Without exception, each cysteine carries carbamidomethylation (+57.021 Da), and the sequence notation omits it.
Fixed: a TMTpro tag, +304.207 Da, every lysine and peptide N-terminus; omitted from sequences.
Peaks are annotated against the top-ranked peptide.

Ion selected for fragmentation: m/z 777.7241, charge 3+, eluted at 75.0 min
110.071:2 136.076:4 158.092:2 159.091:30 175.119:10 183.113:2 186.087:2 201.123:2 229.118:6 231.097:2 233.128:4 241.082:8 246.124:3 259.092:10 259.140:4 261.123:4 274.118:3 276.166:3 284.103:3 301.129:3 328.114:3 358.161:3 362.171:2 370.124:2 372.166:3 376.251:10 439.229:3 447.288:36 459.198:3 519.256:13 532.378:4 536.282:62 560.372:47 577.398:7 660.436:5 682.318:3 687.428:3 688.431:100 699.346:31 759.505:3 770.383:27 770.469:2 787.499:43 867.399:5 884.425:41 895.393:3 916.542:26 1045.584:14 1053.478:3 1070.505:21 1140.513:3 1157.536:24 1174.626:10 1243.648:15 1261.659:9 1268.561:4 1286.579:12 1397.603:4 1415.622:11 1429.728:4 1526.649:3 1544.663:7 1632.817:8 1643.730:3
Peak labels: 136.076 = Y immonium, 158.092 = y1-NH3, 159.091 = W immonium, 175.119 = y1, 186.087 = internal NA, 201.123 = internal VE-CO, 229.118 = internal VE, 231.097 = internal EE-CO, 233.128 = internal YP-CO, 241.082 = internal EE-H2O, 246.124 = internal SW-CO, 259.092 = internal EE, 259.140 = y2-NH3, 261.123 = internal YP, 274.118 = internal SW, 276.166 = y2, 301.129 = internal WN, 358.161 = internal VEE, 362.171 = internal PYT, 372.166 = internal WNA, 376.251 = b1, 439.229 = y3, 447.288 = b2, 459.198 = internal SWNA, 519.256 = y4-NH3, 532.378 = a3, 536.282 = y4, 560.372 = b3, 660.436 = a4, 682.318 = y5-NH3, 688.431 = b4, 699.346 = y5, 759.505 = a5, 770.383 = y6, 770.469 = b5-NH3, 787.499 = b5, 867.399 = y7-NH3, 884.425 = y7, 916.542 = b6, 1045.584 = b7, 1053.478 = y8-NH3, 1070.505 = y8, 1140.513 = y9-NH3, 1157.536 = y9, 1174.626 = b8, 1243.648 = b9-H2O, 1261.659 = b9, 1268.561 = y10-H2O, 1286.579 = y10, 1397.603 = y11-H2O, 1415.622 = y11, 1429.728 = b10-H2O, 1526.649 = y12-H2O, 1544.663 = y12, 1632.817 = b12, 1643.730 = y13
What it could be:
#1 AALQVEEESWNAYPYTR: 99%
Mods: only the fixed ones | Molecular formula: C99[13C]7H156N24[15N]2O33 | Precursor mass error: +0.0 ppm | Explained intensity: 97% | Protein's organism: Rattus norvegicus | Observed mass: 2330.150 Da | Order not fixed by the main ion series: none

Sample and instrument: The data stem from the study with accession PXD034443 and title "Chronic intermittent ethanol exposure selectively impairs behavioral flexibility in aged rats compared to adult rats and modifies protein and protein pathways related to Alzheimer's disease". Origin (species): Rattus norvegicus. Sample details: material: hippocampus; time: young adult (8 weeks old at start); tmt mix: ethanol gavage and water gavage rats; fraction: 18. Enzymatic digestion was performed using trypsin. MS/MS acquired on Q Exactive HF.